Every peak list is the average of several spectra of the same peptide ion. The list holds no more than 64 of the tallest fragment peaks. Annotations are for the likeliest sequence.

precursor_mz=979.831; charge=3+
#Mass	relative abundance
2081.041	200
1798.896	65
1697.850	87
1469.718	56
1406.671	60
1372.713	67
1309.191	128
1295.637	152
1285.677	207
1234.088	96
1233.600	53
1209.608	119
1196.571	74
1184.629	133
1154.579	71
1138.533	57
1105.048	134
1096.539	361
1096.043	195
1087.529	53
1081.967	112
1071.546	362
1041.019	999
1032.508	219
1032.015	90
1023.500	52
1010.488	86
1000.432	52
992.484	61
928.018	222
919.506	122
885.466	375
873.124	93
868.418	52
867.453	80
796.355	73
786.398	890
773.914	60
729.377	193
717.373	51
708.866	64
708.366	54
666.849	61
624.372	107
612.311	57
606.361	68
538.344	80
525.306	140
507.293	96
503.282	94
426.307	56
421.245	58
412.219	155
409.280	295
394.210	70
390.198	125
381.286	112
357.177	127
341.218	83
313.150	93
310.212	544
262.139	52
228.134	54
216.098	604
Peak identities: {"216.098": "b2", "228.134": "internal VQ", "262.139": "y2", "310.212": "internal PVL", "313.150": "b3", "341.218": "internal LVQ", "357.177": "internal IQD", "390.198": "y3", "394.210": "b4-H2O", "409.280": "internal PVLV", "412.219": "b4", "503.282": "y4", "507.293": "b5-H2O", "525.306": "b5", "606.361": "b6-H2O", "624.372": "b6", "729.377": "y6", "786.398": "y7", "867.453": "y8-H2O", "885.466": "y8", "1071.546": "y9", "1184.629": "y10", "1285.677": "y11", "1372.713": "y12", "1469.718": "y13-NH3"}
Best candidate: SQPVLVQPGQTGAM[Carbamidomethyl]NSTLWVGPEIQDK, near certain, 99%
PTMs: carbamidomethylation on M14
Chemical formula: C128H205N35O42S
Monoisotopic mass: 2936.4702 Da
Bond coverage: 15 of 26
From protein: Membrane protein insertase YidC (yidC, P25714)
Order taken from the database: S1-Q2, Q7-N15, P22-E23, D26-K27

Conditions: Taxonomy: Escherichia coli. Fragmentation was done with HCD.